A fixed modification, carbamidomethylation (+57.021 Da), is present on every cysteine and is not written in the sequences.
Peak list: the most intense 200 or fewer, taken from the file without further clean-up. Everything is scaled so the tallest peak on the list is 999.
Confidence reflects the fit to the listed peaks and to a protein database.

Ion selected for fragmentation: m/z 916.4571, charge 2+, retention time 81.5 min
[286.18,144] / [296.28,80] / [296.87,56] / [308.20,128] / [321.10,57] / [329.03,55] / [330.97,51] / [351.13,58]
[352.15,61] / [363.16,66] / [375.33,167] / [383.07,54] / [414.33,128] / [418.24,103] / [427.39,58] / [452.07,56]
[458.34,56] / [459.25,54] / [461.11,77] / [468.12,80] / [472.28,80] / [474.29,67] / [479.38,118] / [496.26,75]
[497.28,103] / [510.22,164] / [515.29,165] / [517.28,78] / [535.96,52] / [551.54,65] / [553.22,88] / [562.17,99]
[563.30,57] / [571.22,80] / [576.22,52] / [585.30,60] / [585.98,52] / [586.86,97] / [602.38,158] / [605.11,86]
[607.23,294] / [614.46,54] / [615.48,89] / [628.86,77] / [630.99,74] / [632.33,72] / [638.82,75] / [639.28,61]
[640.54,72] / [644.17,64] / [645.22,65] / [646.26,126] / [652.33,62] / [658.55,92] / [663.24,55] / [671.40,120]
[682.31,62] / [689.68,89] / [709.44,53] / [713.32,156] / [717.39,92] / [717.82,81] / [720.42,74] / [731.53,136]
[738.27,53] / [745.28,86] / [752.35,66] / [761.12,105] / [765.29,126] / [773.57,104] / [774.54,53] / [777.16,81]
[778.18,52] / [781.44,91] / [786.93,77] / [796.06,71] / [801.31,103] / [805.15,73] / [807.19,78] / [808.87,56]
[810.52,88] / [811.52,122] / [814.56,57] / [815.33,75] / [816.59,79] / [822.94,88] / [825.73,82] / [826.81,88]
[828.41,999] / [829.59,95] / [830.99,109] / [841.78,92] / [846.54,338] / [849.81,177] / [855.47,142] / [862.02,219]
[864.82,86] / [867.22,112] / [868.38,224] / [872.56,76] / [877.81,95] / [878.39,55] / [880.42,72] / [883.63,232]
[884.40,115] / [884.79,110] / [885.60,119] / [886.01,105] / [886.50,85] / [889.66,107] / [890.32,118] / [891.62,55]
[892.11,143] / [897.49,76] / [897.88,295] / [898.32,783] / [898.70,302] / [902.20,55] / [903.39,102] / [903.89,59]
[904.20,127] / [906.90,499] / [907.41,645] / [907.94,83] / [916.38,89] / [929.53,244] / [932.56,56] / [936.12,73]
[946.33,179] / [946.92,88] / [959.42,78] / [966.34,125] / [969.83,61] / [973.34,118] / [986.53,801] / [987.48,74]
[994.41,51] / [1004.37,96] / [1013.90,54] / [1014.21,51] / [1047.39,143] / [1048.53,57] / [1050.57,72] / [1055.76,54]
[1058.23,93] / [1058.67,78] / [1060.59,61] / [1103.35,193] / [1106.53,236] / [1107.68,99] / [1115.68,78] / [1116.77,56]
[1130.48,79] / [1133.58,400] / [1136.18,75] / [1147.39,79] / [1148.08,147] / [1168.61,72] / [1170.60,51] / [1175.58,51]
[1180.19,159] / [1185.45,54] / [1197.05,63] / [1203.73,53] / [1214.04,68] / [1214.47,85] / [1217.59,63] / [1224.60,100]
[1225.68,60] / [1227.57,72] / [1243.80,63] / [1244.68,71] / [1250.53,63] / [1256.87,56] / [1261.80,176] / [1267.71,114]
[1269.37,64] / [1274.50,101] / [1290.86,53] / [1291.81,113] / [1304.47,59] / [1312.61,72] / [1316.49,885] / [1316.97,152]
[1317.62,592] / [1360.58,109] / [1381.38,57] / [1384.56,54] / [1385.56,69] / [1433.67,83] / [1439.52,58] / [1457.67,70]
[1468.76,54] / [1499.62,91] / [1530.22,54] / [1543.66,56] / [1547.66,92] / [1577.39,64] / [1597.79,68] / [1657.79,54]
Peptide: IQSLEQFGTPEQVAER
Certainty: 0.99
Modified residues: none
Molecular formula: C79H126N22O28
Explained intensity: 23%
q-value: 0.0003
Source protein: PsbP C-terminal domain-containing protein (AB1Y20_019024, A0AB34JQ87)
Protein positions: 94-109
Protein's organism: Prymnesium parvum
Neutral mass: 1830.900 Da
Peaks accounted for:
286.18 → y2-H2O
375.33 → y3
414.33 → a4
474.29 → y4
553.22 → b5-H2O
571.22 → b5
585.30 → y5-NH3
602.38 → y5
671.40 → a6
682.31 → b6-NH3
731.53 → y6
811.52 → y7-NH3
828.41 → y7
846.54 → b7
903.39 → b8
907.41 → p-H2O++
929.53 → y8
986.53 → y9
1004.37 → b9
1115.68 → y10-H2O
1116.77 → y10-H2O isotope
1133.58 → y10
1244.68 → y11-NH3
1261.80 → y11
1457.67 → b13
1657.79 → b15

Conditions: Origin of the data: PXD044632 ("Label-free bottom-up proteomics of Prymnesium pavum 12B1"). The sample material stems from Prymnesium parvum. Sample details: strain: 12B1; material: lyophilized cell pellet; extract: tryptic peptides (urea/SDS lysate). Enzymatic digestion was performed using trypsin. MS2 spectra: CID, acquired on Orbitrap Fusion. Fragment masses are of low resolution, good to about 0.5 m/z.